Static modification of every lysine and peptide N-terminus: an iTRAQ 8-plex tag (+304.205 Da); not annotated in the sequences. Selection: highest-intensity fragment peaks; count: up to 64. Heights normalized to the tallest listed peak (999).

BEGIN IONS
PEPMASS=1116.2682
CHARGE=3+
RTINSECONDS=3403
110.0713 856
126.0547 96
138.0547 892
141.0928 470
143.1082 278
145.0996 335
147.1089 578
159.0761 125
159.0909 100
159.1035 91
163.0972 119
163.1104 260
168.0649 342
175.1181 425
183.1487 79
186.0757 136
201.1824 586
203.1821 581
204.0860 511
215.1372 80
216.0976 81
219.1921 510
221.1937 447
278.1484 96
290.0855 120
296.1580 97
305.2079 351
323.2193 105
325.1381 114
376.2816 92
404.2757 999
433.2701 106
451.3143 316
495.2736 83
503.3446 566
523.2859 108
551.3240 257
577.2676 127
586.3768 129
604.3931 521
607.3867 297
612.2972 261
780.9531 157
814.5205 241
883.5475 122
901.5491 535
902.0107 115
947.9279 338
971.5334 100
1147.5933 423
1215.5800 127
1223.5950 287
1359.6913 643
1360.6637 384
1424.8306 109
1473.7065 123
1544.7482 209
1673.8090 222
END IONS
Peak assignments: 175.1181 is y1 +R, 577.2676 is y4 +SWE, 495.2736 is y8++, 1147.5933 is y10 +TG, 1359.6913 is y12 +PD, 1473.7065 is y13 +N, 1544.7482 is y14 +A, 1673.8090 is y15 +E, 1223.5950 is y22++, 404.2757 is b1 +V, 503.3446 is b2 +V, 604.3931 is b3 +T, 814.5205 is b5 +PL, 901.5491 is b6 +S, 780.9531 is b12++, 902.0107 is b14++ +LE, 971.5334 is y8-H2O, 586.3768 is b3-H2O, 883.5475 is b6-H2O, 376.2816 is a1, 159.0761 is internal-TG, 215.1372 is internal-LT, 216.0976 is internal-TN, 278.1484 is internal-PPT-H2O, 296.1580 is internal-PPT, 523.2859 is internal-PPTNL, 110.0713 is immonium H, 159.0909 is immonium W, 305.2079 is tag ion
Best candidate: VVTPLSPPTNLHLEANPDTGVLTVSWER
Reliability: 99%
Molecular formula: C143[13C]7H240N39[15N]O46
Calculated mass: 3345.7876 Da
Mass error: -1.4 ppm
Explained intensity: 48%
Order not fixed by the main ion series: P4-L5, P7-H12, P17-D18, T19-G20, V21-V24, S25-E27

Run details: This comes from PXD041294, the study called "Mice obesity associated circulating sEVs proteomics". Sample conditions: organism: Mus musculus; strain: C57BL/6; material: circulating small extracellular vesicles from blood; extract: ultracentrifugation-purified small extracellular vesicles, tryptic peptides; diet: control diet and high fat diet samples mixed (iTRAQ). Protease used: trypsin. Note that the instrument was Q Exactive.